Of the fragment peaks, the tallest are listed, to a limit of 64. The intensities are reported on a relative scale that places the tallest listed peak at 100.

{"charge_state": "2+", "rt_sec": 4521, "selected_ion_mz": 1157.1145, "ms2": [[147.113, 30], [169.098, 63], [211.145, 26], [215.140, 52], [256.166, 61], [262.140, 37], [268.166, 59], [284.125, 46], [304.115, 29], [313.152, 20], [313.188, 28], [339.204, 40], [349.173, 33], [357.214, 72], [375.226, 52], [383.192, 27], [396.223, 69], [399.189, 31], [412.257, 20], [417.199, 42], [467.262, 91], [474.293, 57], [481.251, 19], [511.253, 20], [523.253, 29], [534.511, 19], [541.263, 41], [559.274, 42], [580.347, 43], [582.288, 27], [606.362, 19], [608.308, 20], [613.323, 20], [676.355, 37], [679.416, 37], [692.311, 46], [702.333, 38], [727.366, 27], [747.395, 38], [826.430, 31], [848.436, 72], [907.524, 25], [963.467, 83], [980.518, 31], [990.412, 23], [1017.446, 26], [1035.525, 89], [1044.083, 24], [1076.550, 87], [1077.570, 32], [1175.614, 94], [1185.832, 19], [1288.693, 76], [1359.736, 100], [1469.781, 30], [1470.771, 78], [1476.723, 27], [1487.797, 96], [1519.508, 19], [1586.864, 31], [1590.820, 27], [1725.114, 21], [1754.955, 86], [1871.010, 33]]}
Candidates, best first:
1. AALTSDPAVQAIVLDTASDVLDK, 0.99
Matched intensity: 72%; Cleavages seen: 17 of 22; Source protein: Talin-1 (TLN1, Q9Y490); Residues: 1139-1161; Organism: Homo sapiens; Residues whose order the peaks leave open: A1-L3, S5-D6, P7-A8, S18-D19
Ion assignments:
ion	m/z
y_13	1359.736
y_14	1487.797
y_11	1175.614
int(PAVQA)	467.262
y_10	1076.550
y_17	1754.955
y_9	963.467
y_14-17	1470.771
y_12	1288.693
b_4	357.214
y_8	848.436
int(PAVQ)	396.223
int(PA)	169.098
b_3	256.166
int(PAV)	268.166
y_4	474.293
y_3	375.226
int(LT)	215.140
int(DPA)	284.125
int(PAVQAI)	580.347
b_6	559.274
int(LTSD)	417.199
b_6-18	541.263
b_4-18	339.204
y_7	747.395
y_2	262.140
y_6	676.355
y_21-17(2+)	1077.570
y_15	1586.864
b_9	826.430
y_14-18	1469.781
y_1	147.113
int(TSD)	304.115
int(QAI)	313.188
b_8	727.366
int(DPAV)	383.192
int(VQAI)	412.257

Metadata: Origin (species): Homo sapiens. Recorded for this sample: clinical group: histologically normal; time: adult; material: CD4+ T cells; extract: basic reversed-phase peptide fractionation; method: basic reversed-phase fractionation, LTQ Orbitrap Elite; fraction: 09. Fragmentation method: HCD.